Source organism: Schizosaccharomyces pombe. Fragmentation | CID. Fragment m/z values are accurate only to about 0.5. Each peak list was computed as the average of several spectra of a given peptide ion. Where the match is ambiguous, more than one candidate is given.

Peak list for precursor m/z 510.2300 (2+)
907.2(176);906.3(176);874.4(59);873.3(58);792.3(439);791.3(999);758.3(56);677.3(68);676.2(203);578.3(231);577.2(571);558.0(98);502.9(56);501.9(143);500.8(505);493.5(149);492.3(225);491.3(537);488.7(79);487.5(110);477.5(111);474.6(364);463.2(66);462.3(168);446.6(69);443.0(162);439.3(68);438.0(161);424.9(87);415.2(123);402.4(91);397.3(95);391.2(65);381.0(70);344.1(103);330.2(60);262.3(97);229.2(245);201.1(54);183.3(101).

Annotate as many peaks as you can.
- 262.3: y(2) +DK
- 391.2: y(3) +E
- 462.3: y(4) +A
- 577.2: y(5) +D
- 676.2: y(6) +V
- 791.3: y(7) +D
- 906.3: y(8) +D
- 229.2: b(2) +LD
- 344.1: b(3) +D
- 443.0: b(4) +V
- 558.0: b(5) +D
- 758.3: b(7) +AE
- 873.3: b(8) +D
- 201.1: a(2)
- 415.2: a(4)
- 500.8: parent-H2O^2
- 463.2: y(4) M+1
- 578.3: y(5) M+1
- 677.3: y(6) M+1
- 792.3: y(7) M+1

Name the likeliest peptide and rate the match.
LDDVDAEDK - firm

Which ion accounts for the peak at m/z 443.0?
m/z 443.0 represents b(4), namely the first 4 residues (LDDV), charge 1+.

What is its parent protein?
Uncharacterized protein C3B8.09 (SPBC3B8.09, Q1MTS0), residues 385 to 393.